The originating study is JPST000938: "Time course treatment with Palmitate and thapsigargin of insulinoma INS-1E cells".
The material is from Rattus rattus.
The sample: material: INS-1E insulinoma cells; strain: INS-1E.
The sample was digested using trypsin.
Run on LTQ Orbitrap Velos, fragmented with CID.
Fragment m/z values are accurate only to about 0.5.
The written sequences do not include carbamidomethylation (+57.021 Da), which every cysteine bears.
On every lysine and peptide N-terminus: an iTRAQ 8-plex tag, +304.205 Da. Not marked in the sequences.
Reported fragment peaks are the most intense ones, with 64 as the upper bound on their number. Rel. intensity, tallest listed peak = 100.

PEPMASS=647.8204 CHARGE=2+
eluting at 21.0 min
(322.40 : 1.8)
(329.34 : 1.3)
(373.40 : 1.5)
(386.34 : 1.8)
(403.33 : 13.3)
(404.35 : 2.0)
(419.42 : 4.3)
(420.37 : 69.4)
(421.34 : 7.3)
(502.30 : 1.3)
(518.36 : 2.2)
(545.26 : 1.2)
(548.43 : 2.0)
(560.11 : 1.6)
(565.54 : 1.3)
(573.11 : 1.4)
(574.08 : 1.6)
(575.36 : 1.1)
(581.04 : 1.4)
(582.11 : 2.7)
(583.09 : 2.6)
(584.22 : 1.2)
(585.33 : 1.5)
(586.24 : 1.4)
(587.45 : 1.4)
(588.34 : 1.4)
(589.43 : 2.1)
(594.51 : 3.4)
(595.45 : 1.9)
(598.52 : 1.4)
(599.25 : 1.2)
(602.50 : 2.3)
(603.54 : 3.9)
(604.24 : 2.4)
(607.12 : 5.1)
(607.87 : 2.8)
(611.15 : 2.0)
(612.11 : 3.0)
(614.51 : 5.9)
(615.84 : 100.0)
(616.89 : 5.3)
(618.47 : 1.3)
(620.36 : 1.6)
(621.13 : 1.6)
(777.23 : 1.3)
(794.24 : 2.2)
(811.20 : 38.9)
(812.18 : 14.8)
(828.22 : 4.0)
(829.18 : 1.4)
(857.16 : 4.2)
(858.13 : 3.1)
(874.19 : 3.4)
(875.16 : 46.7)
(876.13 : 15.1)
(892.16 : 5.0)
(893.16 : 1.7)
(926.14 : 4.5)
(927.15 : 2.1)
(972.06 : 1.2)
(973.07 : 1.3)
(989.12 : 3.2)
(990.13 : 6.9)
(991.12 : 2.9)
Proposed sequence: DPM[+15.9949]IDNNR
Chance of being right: 85%
Modified residues: oxidation on M3
Molecular formula: C45[13C]7H87N16[15N]O19S
Error: -2.1 ppm
Share of listed intensity explained: 35%
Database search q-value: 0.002
Residues whose order the peaks leave open: P2-I4, N6-R8
Peak identities:
y3	403.33
y4	518.36
y7	875.16
b1	420.37
y3 iso1	404.35
b1 iso1	421.34
y7 iso1	876.13